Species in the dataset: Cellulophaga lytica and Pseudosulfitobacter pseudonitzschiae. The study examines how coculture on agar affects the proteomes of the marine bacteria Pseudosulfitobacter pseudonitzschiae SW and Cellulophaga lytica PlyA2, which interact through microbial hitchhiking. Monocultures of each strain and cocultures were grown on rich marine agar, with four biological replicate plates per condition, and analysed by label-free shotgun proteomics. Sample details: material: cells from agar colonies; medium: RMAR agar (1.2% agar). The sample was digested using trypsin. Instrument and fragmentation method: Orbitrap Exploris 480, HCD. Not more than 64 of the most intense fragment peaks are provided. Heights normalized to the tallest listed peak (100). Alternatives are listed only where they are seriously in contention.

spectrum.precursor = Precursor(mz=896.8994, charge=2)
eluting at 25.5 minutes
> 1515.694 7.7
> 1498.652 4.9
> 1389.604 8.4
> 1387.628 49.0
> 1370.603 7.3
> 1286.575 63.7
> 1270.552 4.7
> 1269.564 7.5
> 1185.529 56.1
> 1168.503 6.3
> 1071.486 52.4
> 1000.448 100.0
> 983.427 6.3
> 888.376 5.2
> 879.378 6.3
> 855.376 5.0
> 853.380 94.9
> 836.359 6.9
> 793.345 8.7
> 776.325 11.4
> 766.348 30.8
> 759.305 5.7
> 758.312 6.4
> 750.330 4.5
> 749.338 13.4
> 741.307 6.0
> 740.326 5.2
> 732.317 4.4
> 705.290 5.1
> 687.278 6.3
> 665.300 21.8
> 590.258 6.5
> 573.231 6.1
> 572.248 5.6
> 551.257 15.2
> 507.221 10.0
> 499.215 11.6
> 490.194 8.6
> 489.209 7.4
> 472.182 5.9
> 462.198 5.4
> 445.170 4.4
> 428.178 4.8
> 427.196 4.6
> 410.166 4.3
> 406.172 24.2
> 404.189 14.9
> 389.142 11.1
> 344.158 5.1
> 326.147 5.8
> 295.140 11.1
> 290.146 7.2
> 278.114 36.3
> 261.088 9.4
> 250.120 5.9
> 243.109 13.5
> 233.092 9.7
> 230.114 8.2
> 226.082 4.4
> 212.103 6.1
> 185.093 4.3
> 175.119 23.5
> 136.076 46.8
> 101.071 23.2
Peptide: YNQTTNAFSTNFNDR, 0.99
Modifications: none
Formula: C76H109N23O28
Error: +1.7 ppm
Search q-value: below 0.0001
Species: Cellulophaga lytica
Neutral mass: 1791.784 Da
Stretches of unproven order: Y1-N2
Labelled peaks:
101.071 → immonium Q
136.076 → immonium Y
175.119 → y1
212.103 → internal-QT-H2O
230.114 → internal-QT
243.109 → internal-NQ
250.120 → a2
261.088 → b2-NH3
278.114 → b2
290.146 → y2
326.147 → internal-NQT-H2O
344.158 → internal-NQT
389.142 → b3-NH3
404.189 → y3
406.172 → b3
427.196 → y7++
489.209 → b4-H2O
490.194 → b4-NH3
507.221 → b4
551.257 → y4
590.258 → b5-H2O
665.300 → y5
705.290 → b6-NH3
749.338 → y13-H2O++
766.348 → y6
776.325 → b7-NH3
793.345 → b7
836.359 → y7-NH3
853.380 → y7
888.376 → parent-NH3++
983.427 → y8-NH3
1000.448 → y8
1071.486 → y9
1168.503 → y10-NH3
1185.529 → y10
1286.575 → y11
1370.603 → y12-NH3
1387.628 → y12
1389.604 → b12
1498.652 → y13-NH3
1515.694 → y13